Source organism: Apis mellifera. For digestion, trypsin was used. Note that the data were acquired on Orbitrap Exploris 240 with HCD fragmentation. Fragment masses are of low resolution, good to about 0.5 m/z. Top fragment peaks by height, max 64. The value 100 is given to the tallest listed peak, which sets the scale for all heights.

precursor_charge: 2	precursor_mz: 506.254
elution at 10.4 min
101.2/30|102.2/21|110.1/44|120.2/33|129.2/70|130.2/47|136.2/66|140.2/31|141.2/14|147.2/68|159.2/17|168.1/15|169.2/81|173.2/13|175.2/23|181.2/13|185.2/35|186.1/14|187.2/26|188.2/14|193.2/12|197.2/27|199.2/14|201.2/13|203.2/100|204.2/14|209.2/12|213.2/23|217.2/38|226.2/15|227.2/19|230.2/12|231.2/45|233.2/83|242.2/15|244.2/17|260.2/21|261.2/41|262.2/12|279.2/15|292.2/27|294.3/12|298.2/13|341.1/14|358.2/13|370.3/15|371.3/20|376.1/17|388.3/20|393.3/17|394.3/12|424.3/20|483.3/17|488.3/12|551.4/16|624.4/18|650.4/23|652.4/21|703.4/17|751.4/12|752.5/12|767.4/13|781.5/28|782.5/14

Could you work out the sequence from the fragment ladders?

Neutral mass 1010.493 Da (precursor m/z 506.254, 2+).

y series from the C-terminal end, starting value H2O + H+ (19.018):
y1 147.2: +128.2 = K/Q
y2 260.2: +113.0 = L/I
y3 388.3: +128.1 = K/Q
y4 551.4: +163.1 = Y
y5 652.4: +101.0 = T
y6 781.5: +129.1 = E
Mass difference, last y ion to MH+: 230.0 = possibly D + D, or E + T, or M + V (order not shown)

b-ion ladder, read starting at the N-terminus, from a single proton (1.007):
b2 231.2: +230.2 = possibly D + D, or E + T, or M + V (order not shown)
b ion 624.4: +393.2 = a gap that this step does not resolve
MH+ - H2O - last b ion: 369.1 = a gap that this step does not resolve

Putting the steps together: [230.2 Da]ETY(K/Q)L(K/Q). This is not a full sequence. Leu and Ile weigh the same, so both are written L.

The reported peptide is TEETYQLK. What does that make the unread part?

TE weighs 230.090, for the gap of 230.2.
The peptide's calculated mass is 1010.492 Da.

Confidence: confident
Peak labels: 203.2 [a2], 129.2 [y1-H2O], 147.2 [y1], 136.2 [imm(Y)], 231.2 [b2], 781.5 [y6], 213.2 [b2-H2O], 652.4 [y5], 260.2 [y2], 388.3 [y3], 371.3 [y3-NH3], 624.4 [b5], 551.4 [y4], 370.3 [y3-H2O], 242.2 [y2-H2O], 782.5 [y6 isotope]